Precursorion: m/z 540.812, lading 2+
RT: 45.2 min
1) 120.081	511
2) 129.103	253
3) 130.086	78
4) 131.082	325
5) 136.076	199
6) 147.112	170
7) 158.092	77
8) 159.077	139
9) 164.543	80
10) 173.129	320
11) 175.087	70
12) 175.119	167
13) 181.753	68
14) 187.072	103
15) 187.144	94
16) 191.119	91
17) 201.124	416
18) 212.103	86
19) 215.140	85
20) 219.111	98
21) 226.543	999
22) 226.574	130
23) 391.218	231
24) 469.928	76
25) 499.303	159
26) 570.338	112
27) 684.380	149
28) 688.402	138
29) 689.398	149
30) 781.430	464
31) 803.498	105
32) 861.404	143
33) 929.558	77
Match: SIVPNAPNLR (99%)
Elemental formula: C47H81N15O14 | Theoretical neutral mass: 1079.6087 Da | Bonds covered: 6 of 9 | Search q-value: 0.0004 | Precursor neutral mass: 1079.609 Da
Peaks accounted for:
1) 120.081	511 = ?
2) 129.103	253 = ?
3) 130.086	78 = ?
4) 131.082	325 = ?
5) 136.076	199 = ?
6) 147.112	170 = ?
7) 158.092	77 = y1-NH3
8) 159.077	139 = ?
9) 164.543	80 = ?
10) 173.129	320 = a2
11) 175.087	70 = ?
12) 175.119	167 = y1
13) 181.753	68 = ?
14) 187.072	103 = ?
15) 187.144	94 = ?
16) 191.119	91 = ?
17) 201.124	416 = b2
18) 212.103	86 = ?
19) 215.140	85 = ?
20) 219.111	98 = ?
21) 226.543	999 = ?
22) 226.574	130 = ?
23) 391.218	231 = y7 2+
24) 469.928	76 = ?
25) 499.303	159 = y4
26) 570.338	112 = y5
27) 684.380	149 = y6
28) 688.402	138 = ?
29) 689.398	149 = ?
30) 781.430	464 = y7
31) 803.498	105 = ?
32) 861.404	143 = ?
33) 929.558	77 = ?

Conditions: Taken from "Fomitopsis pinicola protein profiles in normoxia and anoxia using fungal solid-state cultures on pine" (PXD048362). Taxonomy: Fomitopsis pinicola. The enzyme used for digestion was trypsin. Note that the instrument was Orbitrap Exploris 480.